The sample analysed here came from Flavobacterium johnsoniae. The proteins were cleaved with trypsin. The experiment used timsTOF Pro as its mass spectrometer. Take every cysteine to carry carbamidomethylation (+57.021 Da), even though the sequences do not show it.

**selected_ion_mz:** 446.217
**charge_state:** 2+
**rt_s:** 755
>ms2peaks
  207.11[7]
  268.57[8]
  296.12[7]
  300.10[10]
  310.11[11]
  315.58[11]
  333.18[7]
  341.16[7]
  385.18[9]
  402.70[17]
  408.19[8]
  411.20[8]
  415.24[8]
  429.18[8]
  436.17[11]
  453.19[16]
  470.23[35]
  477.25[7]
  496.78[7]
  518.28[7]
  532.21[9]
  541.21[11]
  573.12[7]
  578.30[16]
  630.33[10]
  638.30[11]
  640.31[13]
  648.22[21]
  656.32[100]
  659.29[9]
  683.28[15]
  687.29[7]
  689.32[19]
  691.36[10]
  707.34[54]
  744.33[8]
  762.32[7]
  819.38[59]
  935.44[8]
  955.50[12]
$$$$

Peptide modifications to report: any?
No modification to report.

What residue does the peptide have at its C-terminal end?
That is lysine (K).

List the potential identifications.
1. SPEMSVNK 99%

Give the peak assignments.
m/z 296.12: b3-H2O
m/z 402.70: y7++
m/z 532.21: b5
m/z 578.30: y5
m/z 689.32: y6-H2O
m/z 707.34: y6
Probably mixed in: AYWHEGK, 2+, precursor 445.71. Ions: y4 470.23, y5 656.32, b5 687.29, y6 819.38